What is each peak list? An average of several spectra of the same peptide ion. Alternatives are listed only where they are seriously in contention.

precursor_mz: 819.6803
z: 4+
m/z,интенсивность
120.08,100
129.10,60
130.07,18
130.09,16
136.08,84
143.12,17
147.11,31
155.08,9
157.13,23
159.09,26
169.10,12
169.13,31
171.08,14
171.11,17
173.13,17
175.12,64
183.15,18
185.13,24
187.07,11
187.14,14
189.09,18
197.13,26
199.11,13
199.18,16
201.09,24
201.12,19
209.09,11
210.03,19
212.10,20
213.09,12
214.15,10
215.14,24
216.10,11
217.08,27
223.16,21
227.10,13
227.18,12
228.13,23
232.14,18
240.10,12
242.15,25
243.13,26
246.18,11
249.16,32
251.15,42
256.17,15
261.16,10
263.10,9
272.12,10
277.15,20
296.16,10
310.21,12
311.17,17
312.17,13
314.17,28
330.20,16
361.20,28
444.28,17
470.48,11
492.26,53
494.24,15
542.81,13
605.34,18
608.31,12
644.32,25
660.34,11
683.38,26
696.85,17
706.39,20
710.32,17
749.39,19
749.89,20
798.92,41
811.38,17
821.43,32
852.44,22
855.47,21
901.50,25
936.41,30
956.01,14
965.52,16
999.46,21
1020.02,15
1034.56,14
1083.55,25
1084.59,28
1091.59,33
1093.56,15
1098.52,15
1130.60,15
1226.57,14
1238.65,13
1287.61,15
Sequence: HLGSGGVMLPNHSPLVIAEQFGTLNTLYPGR
Confidence: 99%
Not ruled out: none
Mods: none; Molecular formula: C147H231N41O42S; Matched intensity: 36%; Protein's organism: Escherichia coli
Identified fragments:
120.08,imm. F
136.08,imm. Y
175.12,y1
223.16,a2
232.14,y2
251.15,b2
296.16,internal IAE-H2O
310.21,internal PLV
312.17,y3-NH3
314.17,internal IAE
492.26,y4
605.34,y5
608.31,b7
644.32,b13++
706.39,y6
749.39,b15++
749.89,b15++ M+1
798.92,b16++
852.44,b9
855.47,b17++
1034.56,y9
1091.59,y10
1238.65,y11
1287.61,b13

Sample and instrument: Sample from Escherichia coli. For these spectra the fragmentation method was HCD.